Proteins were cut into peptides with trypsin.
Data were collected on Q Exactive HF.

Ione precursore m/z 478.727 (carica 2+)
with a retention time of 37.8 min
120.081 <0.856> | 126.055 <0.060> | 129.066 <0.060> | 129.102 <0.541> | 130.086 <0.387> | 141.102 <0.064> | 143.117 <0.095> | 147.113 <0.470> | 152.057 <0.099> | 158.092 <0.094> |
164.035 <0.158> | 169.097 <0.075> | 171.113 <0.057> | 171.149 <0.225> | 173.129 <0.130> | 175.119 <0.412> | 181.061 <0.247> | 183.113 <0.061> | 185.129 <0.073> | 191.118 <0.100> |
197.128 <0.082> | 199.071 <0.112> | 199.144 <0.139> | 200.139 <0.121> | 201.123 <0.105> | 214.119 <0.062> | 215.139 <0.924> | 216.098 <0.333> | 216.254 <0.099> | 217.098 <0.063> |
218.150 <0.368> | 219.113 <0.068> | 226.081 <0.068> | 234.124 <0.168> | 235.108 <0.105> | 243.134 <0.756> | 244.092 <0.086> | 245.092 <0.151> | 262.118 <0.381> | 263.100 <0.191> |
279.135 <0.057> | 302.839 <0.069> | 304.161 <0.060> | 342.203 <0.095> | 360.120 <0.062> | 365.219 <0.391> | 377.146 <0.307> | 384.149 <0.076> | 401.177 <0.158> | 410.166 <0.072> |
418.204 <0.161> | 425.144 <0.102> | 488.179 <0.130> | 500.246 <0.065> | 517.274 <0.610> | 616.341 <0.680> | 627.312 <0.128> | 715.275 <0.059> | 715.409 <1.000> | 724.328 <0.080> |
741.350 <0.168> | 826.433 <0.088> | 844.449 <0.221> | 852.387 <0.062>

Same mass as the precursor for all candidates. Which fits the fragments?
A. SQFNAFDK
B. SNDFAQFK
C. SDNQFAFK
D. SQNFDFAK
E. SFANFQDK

D, which is SQNFDFAK. b and y ions that find a matching peak: 3 for A, 1 for B, 2 for C, 6 for D and 2 for E.

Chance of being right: 99%
Annotation:
ion	m/z
immonium F	120.08
y1-H2O+	129.10
y1-NH3+	130.09
y1+	147.11
b2-NH3+	199.07
y2-H2O+	200.14
y2-NH3+	201.12
b2+	216.10
y2+	218.15
y3+	365.22
internal NFD	377.15
y5+	627.31
y6-NH3+	724.33
y6+	741.35
y7-NH3+	852.39
Probably co-isolated: LEVVVNER (2+), giving y1+ 175.12, b2+ 243.13, y2+ 304.16, b3+ 342.20, y3+ 418.20, y4+ 517.27, y5+ 616.34, y6+ 715.41, y7+ 844.45